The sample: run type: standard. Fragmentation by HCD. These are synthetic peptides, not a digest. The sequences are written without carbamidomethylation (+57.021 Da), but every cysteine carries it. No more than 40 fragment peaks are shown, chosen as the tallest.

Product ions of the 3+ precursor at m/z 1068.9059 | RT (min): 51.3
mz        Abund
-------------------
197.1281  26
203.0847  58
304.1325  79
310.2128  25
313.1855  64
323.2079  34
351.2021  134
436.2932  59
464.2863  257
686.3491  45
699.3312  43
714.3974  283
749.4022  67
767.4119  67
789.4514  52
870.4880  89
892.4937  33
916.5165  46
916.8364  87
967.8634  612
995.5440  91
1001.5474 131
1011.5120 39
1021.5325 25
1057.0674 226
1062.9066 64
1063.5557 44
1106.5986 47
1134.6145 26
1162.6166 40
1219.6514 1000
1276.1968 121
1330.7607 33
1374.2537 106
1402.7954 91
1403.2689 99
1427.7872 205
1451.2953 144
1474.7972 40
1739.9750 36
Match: MATPGPVIPEVPFEPSKPPVIEGLSPTVYR, probability 90%
Modified residues: none
Chemical formula: C149H234N34O42S
Precursor error: +0.6 ppm
Bond coverage: 12 of 29
Marked peaks:
* 1219.6514 = y22^2+
* 967.8634 = y27^3+
* 714.3974 = y13^2+
* 464.2863 = PGPVI internal
* 1057.0674 = y19^2+
* 1427.7872 = y13
* 1451.2953 = y27^2+
* 351.2021 = PGPV internal
* 1001.5474 = y28^3+
* 1276.1968 = y23^2+
* 1374.2537 = y25^2+
* 870.4880 = y16^2+
* 304.1325 = b3
* 749.4022 = b8-H2O
* 767.4119 = b8
* 313.1855 = PSK internal
* 1062.9066 = p-H2O^3+
* 203.0847 = b2
* 1106.5986 = y20^2+
* 686.3491 = PFEPSK internal
* 699.3312 = PEVPFE internal
* 1162.6166 = y21-NH3^2+
* 1739.9750 = y16
* 323.2079 = KPP internal
* 892.4937 = y8
* 197.1281 = PV internal
* 1134.6145 = y10
* 310.2128 = PVI internal
* 1021.5325 = y9